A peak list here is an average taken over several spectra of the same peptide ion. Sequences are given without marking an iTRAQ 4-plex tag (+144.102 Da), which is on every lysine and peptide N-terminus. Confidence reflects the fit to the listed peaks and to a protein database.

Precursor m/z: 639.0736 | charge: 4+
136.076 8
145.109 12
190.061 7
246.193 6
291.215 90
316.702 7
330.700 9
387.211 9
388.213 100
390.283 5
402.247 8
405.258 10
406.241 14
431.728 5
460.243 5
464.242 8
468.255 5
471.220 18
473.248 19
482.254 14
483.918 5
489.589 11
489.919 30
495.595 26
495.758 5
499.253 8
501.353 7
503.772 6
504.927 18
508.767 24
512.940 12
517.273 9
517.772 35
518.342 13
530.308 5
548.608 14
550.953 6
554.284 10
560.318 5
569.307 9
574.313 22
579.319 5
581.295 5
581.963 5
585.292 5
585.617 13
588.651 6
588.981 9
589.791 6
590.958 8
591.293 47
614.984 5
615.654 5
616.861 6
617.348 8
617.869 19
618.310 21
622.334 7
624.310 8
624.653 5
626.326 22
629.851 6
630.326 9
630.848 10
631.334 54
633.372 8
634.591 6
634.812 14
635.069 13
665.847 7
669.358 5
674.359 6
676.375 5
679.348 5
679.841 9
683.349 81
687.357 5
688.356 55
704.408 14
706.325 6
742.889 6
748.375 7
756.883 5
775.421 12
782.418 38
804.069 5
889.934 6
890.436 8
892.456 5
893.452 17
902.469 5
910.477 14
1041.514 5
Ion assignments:
m/z 291.215: y1 +K
m/z 406.241: y2 +D
m/z 569.307: y3 +Y
m/z 626.326: y4 +G
m/z 683.349: y5 +G
m/z 782.418: y6 +V
m/z 910.477: y7 +Q
m/z 1041.514: y8 +M
m/z 589.791: y9++ +H
m/z 889.934: y15++
m/z 330.700: b3++ +NKE
m/z 775.421: b4 +D
m/z 388.213: b4++
m/z 431.728: b5++ +S
m/z 482.254: b6++ +T
m/z 517.772: b7++ +A
m/z 574.313: b8++ +L
m/z 631.334: b9++ +N
m/z 688.356: b10++ +N
m/z 756.883: b11++ +H
m/z 504.927: b11+++
m/z 548.608: b12+++ +M
m/z 591.293: b13+++ +Q
m/z 624.310: b14+++ +V
m/z 892.456: y7-H2O
m/z 893.452: y7-NH3
m/z 473.248: b6-H2O++
m/z 508.767: b7-H2O++
m/z 622.334: b9-H2O++
m/z 679.348: b10-H2O++
m/z 679.841: b10-NH3++
m/z 748.375: b11-NH3++
m/z 634.812: parent-NH3++++
m/z 402.247: internal KE
m/z 517.273: internal KED
m/z 136.076: imm Y
m/z 145.109: cleaved tag
m/z 624.653: b14+++ isotope
m/z 635.069: parent-NH3++++ isotope
m/z 890.436: y15++ isotope
Assignment: NKEDSTALNNHMQVGGYDK - 99%
Calculated mass: 2552.2655 Da
Matched intensity: 66%
Bonds covered: 16 of 18

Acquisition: The sample was obtained from Plasmodium falciparum. MS2 fragmentation method: HCD.